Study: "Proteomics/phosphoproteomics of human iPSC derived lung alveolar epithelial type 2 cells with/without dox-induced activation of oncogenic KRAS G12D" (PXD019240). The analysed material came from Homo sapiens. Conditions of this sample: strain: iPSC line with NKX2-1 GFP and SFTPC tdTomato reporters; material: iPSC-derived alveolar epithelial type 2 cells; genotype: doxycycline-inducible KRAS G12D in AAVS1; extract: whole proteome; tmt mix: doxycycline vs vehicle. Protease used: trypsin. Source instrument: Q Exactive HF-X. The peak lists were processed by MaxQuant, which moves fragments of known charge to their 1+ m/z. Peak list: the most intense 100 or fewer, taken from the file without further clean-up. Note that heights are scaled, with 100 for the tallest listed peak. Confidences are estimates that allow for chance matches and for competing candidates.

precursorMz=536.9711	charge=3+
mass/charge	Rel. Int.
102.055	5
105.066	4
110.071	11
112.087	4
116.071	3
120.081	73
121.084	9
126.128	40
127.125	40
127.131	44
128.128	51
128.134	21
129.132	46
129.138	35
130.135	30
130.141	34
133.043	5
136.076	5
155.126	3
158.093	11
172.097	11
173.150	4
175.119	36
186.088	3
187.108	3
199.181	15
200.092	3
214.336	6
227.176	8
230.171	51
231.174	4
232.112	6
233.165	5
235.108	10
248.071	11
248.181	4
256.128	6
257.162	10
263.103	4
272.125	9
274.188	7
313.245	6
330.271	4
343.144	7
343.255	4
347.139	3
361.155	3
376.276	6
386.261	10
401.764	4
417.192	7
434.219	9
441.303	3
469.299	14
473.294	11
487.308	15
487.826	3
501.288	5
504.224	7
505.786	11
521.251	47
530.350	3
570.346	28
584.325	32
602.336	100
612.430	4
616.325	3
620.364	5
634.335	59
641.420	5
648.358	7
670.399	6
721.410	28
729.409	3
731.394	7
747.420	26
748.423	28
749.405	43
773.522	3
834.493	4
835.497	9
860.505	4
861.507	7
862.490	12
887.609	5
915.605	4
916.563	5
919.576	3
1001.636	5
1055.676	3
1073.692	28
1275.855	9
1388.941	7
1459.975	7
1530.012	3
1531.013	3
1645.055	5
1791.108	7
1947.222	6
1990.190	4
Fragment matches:
y1: 175.119
y2: 274.188
y3: 434.219
y4: 521.251
y5: 634.335
y6: 747.420
y7: 860.505
b2: 487.308
b3: 602.336
b4: 749.405
b5: 862.490
y1-NH3: 158.093
y2-NH3: 257.162
y3-NH3: 417.192
y4-NH3: 504.224
y5-H2O: 616.325
y6-H2O: 729.409
b2-H2O: 469.299
b3-H2O: 584.325
b4-H2O: 731.394
a1: 102.055
a4: 721.410
a5: 834.493
internal II-CO: 199.181
internal II: 227.176
internal DF-CO: 235.108
internal SC[+57.0215]: 248.071
internal DF: 263.103
internal LSC[+57.0215]-H2O: 343.144
internal SC[+57.0215]V: 347.139
internal LSC[+57.0215]: 361.155
internal K[+229.1629]D: 473.294
internal K[+229.1629]DF: 620.364
imm R-NH3: 112.087
imm F: 120.081
imm C(cam): 133.043
cleaved tag: 230.171
reporter ion: 126.128
reporter ion: 127.125
reporter ion: 127.131
reporter ion: 128.128
reporter ion: 128.134
reporter ion: 129.132
reporter ion: 129.138
reporter ion: 130.135
reporter ion: 130.141
imm F 13C: 121.084
cleaved tag 13C: 231.174
Sequence: EK[+229.1629]DFIILSC[+57.0215]VR
Confidence: firm
Mods: a TMT 6/10/11-plex tag on K2 and carbamidomethylation on C9; Mass error: +0.4 ppm; Share of listed intensity explained: 75%; Measured neutral mass: 1607.891 Da; Order taken from the database: E1-K2